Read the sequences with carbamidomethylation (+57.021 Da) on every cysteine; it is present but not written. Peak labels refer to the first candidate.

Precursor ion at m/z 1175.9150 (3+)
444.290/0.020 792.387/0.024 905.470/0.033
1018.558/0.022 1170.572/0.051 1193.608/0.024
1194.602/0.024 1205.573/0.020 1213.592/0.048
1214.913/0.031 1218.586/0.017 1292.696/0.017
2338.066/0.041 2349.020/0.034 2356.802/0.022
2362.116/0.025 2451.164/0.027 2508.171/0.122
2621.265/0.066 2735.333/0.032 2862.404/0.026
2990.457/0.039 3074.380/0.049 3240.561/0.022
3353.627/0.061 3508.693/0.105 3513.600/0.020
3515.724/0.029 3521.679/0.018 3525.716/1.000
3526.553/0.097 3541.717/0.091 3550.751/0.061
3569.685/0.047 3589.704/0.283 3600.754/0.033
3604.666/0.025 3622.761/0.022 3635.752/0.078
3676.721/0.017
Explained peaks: y20 at 2338.066 | y21 at 2451.164 | y22 at 2508.171 | y23 at 2621.265 | y25 at 2862.404 | y26 at 2990.457 | y28 at 3240.561 | y29 at 3353.627 | b7 at 792.387 | b8 at 905.470 | b9 at 1018.558 | parent at 3525.716
Best match: TAISYQQLLGLNLESEQADCAYFIDGHTVLR - 0.90
Mods: only the fixed ones
Precursor error: -0.4 ppm
Cleavages seen: 9 of 30
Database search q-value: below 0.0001

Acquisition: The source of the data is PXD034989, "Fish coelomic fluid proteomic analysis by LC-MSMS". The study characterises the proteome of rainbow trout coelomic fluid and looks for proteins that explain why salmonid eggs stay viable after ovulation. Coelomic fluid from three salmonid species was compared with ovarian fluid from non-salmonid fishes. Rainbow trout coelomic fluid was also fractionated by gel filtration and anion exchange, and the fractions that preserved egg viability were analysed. Protein digestion was performed with trypsin. Data were collected on timsTOF Pro.